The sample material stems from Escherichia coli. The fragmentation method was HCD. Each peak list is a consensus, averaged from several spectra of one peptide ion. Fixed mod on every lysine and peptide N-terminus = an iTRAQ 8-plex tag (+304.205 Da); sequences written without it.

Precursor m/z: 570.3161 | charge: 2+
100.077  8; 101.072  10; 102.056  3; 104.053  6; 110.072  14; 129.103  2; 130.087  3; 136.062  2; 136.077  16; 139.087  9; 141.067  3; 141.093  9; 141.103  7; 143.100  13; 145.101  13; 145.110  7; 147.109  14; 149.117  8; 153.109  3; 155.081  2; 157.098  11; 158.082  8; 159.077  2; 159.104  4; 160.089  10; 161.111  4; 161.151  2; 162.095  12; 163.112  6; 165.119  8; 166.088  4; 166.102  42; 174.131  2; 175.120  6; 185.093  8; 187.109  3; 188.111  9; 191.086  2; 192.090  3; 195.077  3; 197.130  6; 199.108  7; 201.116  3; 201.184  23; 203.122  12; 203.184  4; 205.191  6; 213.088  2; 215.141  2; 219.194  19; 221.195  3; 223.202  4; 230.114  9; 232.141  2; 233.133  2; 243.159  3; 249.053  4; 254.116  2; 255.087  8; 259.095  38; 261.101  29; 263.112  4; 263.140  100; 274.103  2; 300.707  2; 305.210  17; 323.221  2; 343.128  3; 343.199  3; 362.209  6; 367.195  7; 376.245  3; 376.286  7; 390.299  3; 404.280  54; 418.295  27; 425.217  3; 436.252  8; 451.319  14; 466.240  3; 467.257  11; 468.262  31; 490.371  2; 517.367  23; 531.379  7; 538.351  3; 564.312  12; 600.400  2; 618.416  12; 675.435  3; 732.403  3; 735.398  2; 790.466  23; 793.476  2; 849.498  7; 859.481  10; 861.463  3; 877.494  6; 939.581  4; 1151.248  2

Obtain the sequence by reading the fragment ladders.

A precursor at m/z 570.3161 with charge 2+ means a neutral mass of 1138.618 Da.

Starting from a proton (1.007), the b series reads from the N-terminus:
b1 404.280: +403.273 = V with the terminal +304.21
b2 517.367: +113.087 = L/I
b3 618.416: +101.049 = T
b4 675.435: +57.019 = G
b5 790.466: +115.031 = D
b6 877.494: +87.028 = S
Final b -> MH+ less water: 244.12 = perhaps F + P, or L/I + M (order unknown)

So far the sequence reads VLTGDS(244.12 Da), with masses in place of the unread parts. L is written for L/I.

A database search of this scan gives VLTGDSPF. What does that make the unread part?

PF accounts for the 244.12 gap (calc. 244.121).
Its calculated mass is 1138.618 Da, and the precursor gives 1138.618.

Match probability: 99%
Assigned peaks:
m/z 166.09: y1
m/z 263.14: y2
m/z 274.10: TGD internal
m/z 305.21: whole tag
m/z 376.29: a1
m/z 404.28: b1
m/z 517.37: b2
m/z 600.40: b3-H2O
m/z 618.42: b3
m/z 675.44: b4
m/z 790.47: b5
m/z 849.50: a6
m/z 859.48: b6-H2O
m/z 877.49: b6